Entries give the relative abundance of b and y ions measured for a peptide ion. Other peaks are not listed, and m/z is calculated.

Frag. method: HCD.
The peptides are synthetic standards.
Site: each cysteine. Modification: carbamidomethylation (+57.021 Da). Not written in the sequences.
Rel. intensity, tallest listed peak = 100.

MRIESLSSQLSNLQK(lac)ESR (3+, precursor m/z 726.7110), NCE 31
BEGIN PEAKS
175.119	22 (y1)
201.120	13 (b3^2)
262.151	36 (y2)
296.158	6 (y4^2)
309.157	1 (b5^2)
360.188	6 (y5^2)
365.699	4 (b6^2)
391.194	20 (y3)
401.233	4 (b3)
409.215	6 (b7^2)
416.730	9 (y6^2)
452.731	11 (b8^2)
473.751	1 (y7^2)
516.761	10 (b9^2)
517.267	4 (y8^2)
530.276	13 (b4)
573.303	9 (b10^2)
573.809	10 (y9^2)
591.310	52 (y4)
616.819	3 (b11^2)
617.308	19 (b5)
637.839	1 (y10^2)
673.840	4 (b12^2)
719.368	60 (y5)
730.382	42 (b13^2)
730.392	42 (b6)
794.412	3 (b14^2)
817.424	32 (b7)
832.452	24 (y6)
889.450	1 (y15^2)
904.456	19 (b8)
945.992	1 (y16^2)
946.495	40 (y7)
1032.514	47 (b9)
1033.527	100 (y8)
1145.598	7 (b10)
1146.611	29 (y9)
1232.630	9 (b11)
1274.670	1 (y10)
1346.673	2 (b12)
1587.816	1 (b14)
END PEAKS

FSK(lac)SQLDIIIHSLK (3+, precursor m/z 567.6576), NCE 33
BEGIN PEAKS
147.113	37 (y1)
235.108	21 (b2)
299.190	11 (y5^2)
347.229	54 (y3)
435.224	25 (b3)
484.288	92 (y4)
522.256	20 (b4)
597.372	88 (y5)
650.314	22 (b5)
710.456	100 (y6)
823.540	29 (y7)
878.425	25 (b7)
938.567	52 (y8)
1051.651	46 (y9)
1266.742	20 (y11)
END PEAKS

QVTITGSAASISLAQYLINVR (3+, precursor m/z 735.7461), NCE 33
BEGIN PEAKS
175.119	33 (y1)
228.134	20 (b2)
274.187	11 (y2)
329.182	12 (b3)
388.230	35 (y3)
389.235	6 (y6^2)
442.266	4 (b4)
501.314	52 (y4)
543.314	5 (b5)
600.335	1 (b6)
614.398	50 (y5)
687.367	5 (b7)
758.404	12 (b8)
777.462	74 (y6)
803.452	1 (y15^2)
829.441	12 (b9)
905.520	75 (y7)
916.473	10 (b10)
976.557	100 (y8)
1089.641	27 (y9)
1116.589	4 (b12)
1176.674	60 (y10)
1289.758	5 (y11)
1376.790	9 (y12)
1447.827	3 (y13)
END PEAKS

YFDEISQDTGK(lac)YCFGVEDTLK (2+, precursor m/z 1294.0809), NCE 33
BEGIN PEAKS
147.113	45 (y1)
260.197	21 (y2)
311.139	66 (b2)
361.245	44 (y3)
426.166	100 (b3)
476.271	41 (y4)
555.209	73 (b4)
605.314	82 (y5)
668.293	18 (b5)
704.383	23 (y6)
761.404	73 (y7)
908.472	44 (y8)
1431.682	32 (y11)
END PEAKS

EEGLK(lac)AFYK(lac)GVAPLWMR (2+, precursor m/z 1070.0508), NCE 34
BEGIN PEAKS
175.119	85 (y1)
259.092	14 (b2)
702.376	62 (y5)
773.413	100 (y6)
929.503	56 (y8)
1129.619	27 (y9)
1292.682	51 (y10)
1439.750	52 (y11)
1510.787	62 (y12)
END PEAKS

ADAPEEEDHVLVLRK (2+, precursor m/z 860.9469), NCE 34
BEGIN PEAKS
147.113	24 (y1)
258.108	8 (b3)
303.214	14 (y2)
416.298	26 (y3)
490.306	8 (y8^2)
515.366	35 (y4)
619.349	42 (y10^2)
628.450	43 (y5)
727.519	33 (y6)
732.396	100 (y12^2)
767.915	41 (y13^2)
864.578	44 (y7)
979.605	26 (y8)
1108.647	36 (y9)
1237.690	26 (y10)
1366.733	37 (y11)
1463.785	30 (y12)
END PEAKS

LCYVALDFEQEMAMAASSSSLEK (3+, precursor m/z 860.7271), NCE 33
BEGIN PEAKS
147.113	31 (y1)
274.122	100 (b2)
276.155	25 (y2)
389.239	11 (y3)
437.185	61 (b3)
476.271	13 (y4)
536.254	35 (b4)
563.304	12 (y5)
607.291	34 (b5)
720.375	36 (b6)
737.368	13 (y7)
808.405	14 (y8)
835.402	30 (b7)
879.442	12 (y9)
1010.482	13 (y10)
1081.519	12 (y11)
1111.513	9 (b9)
1368.614	10 (b11)
END PEAKS

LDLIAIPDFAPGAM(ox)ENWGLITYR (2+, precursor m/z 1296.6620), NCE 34
BEGIN PEAKS
175.119	40 (y1)
229.118	56 (b2)
342.202	100 (b3)
439.230	21 (y3)
455.286	29 (b4)
526.324	58 (b5)
762.369	31 (y13^2)
1022.542	26 (y8)
1523.731	29 (y13)
1953.916	40 (y17)
END PEAKS